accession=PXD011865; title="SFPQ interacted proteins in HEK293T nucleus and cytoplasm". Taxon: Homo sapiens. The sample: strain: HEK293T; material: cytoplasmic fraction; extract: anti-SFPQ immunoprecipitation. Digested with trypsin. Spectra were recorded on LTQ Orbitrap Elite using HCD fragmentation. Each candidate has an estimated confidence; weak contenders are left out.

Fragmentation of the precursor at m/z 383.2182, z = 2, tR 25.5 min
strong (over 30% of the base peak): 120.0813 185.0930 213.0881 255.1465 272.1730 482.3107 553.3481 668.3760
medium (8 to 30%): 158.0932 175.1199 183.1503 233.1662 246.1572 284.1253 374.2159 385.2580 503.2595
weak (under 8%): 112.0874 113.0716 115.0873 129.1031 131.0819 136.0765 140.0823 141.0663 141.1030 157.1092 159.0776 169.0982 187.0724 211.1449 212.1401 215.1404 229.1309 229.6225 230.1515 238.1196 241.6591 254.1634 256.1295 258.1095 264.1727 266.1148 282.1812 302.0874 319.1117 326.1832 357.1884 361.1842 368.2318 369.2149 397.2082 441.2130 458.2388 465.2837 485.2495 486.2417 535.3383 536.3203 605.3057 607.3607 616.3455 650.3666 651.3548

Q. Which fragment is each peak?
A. {"112.0874": "R-NH3 immonium", "141.1030": "a2", "157.1092": "y1-H2O", "158.0932": "y1-NH3", "159.0776": "int(AD-CO)", "169.0982": "b2", "175.1199": "y1", "183.1503": "int(LP-CO)", "187.0724": "int(AD)", "211.1449": "int(LP)", "241.6591": "y4^2", "254.1634": "y2-H2O", "255.1465": "y2-NH3", "256.1295": "a3", "266.1148": "b3-H2O", "272.1730": "y2", "284.1253": "b3", "369.2149": "a4", "374.2159": "parent-H2O^2", "397.2082": "b4", "465.2837": "y4-NH3", "482.3107": "y4", "650.3666": "y6-H2O", "651.3548": "y6-NH3", "668.3760": "y6"}

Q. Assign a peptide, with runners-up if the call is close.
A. PADLPPR
Probability: 85%

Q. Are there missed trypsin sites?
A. No missed sites.